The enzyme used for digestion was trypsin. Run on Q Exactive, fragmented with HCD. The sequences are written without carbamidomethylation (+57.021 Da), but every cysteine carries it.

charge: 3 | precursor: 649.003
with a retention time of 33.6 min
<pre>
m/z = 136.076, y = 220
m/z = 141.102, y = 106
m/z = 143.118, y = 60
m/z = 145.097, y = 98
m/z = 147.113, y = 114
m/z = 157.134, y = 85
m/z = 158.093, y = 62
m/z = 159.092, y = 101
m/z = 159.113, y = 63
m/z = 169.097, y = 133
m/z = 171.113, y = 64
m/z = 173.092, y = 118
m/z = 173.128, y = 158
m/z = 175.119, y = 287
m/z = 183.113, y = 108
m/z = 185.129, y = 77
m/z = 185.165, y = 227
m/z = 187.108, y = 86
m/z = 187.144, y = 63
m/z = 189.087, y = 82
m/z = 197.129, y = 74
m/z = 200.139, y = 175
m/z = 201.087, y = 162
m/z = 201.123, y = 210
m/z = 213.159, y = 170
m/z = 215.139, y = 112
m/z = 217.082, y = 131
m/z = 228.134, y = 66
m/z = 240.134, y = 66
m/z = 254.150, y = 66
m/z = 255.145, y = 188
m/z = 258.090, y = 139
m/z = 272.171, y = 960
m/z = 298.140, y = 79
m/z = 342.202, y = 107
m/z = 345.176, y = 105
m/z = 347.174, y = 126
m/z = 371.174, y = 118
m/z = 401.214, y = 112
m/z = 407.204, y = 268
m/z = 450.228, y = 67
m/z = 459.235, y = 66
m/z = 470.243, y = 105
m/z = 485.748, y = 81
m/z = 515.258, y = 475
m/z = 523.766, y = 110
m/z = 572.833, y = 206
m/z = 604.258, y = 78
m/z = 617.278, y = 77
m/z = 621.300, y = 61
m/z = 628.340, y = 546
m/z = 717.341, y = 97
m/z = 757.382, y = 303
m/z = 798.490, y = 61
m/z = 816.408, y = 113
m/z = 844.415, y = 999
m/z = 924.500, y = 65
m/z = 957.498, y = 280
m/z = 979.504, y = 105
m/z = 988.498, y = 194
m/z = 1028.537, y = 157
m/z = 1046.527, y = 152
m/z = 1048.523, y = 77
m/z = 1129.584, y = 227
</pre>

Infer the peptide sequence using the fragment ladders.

With a charge of 3+, the precursor at m/z 649.003 amounts to 1943.987 Da as a neutral molecule.

y ions read from the C-terminal end; the starting point is water plus a proton (19.018):
y1 175.119: +156.101 = R
y2 272.171: +97.052 = P
y3 401.214: +129.043 = E
y4 515.258: +114.044 = N
y5 628.340: +113.082 = L/I
y6 757.382: +129.042 = E
y7 844.415: +87.033 = S
y8 957.498: +113.083 = L/I
y9 1028.537: +71.039 = A
y10 1129.584: +101.047 = T
Going from the last y ion to the whole peptide (MH+): 815.41 = a stretch that the mass alone does not identify

b ladder as read from the N-terminus, with a proton (1.007) as the base:
b2 200.139: +199.132 = perhaps A + K (order unknown)
b3 347.174: +147.035 = M(+15.99)
b5 604.258: +257.084 = perhaps C(+57.02) + P, or E + Q (order unknown)
b6 717.341: +113.083 = L/I
b7 816.408: +99.067 = V
b9 988.498: +172.090 = perhaps A + T (order unknown)

Reading, N- to C-terminus: [199.132]M[Oxidation][257.084]LVTALSELNEPR (unresolved stretches are given as masses). L is written for L/I.

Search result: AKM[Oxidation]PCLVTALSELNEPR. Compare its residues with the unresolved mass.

AK weighs 199.132, for the gap of 199.132.
PC[Carbamidomethyl] weighs 257.083, for the gap of 257.084.
Total: 1943.981 Da calculated, 1943.987 Da from the precursor.

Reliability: confident, 99%
Identified fragments: 145.097 [int. TA-CO], 157.134 [int. AL-CO], 158.093 [y1-NH3], 173.092 [int. TA], 173.128 [int. VT-CO], 175.119 [y1], 183.113 [b2-NH3], 185.129 [int. AL], 185.165 [int. LV-CO], 189.087 [int. SE-CO], 200.139 [b2], 201.123 [int. VT], 213.159 [int. LV], 217.082 [int. SE], 228.134 [int. LN], 255.145 [y2-NH3], 258.090 [int. PC], 272.171 [y2], 347.174 [b3], 371.174 [int. PCL], 401.214 [y3], 450.228 [b8-H2O++], 459.235 [b8++], 470.243 [y8-H2O++], 485.748 [b9-H2O++], 515.258 [y4], 604.258 [b5], 628.340 [y5], 717.341 [b6], 757.382 [y6], 816.408 [b7], 844.415 [y7], 924.500 [b9-CH4SO], 957.498 [y8], 988.498 [b9], 1028.537 [y9], 1129.584 [y10]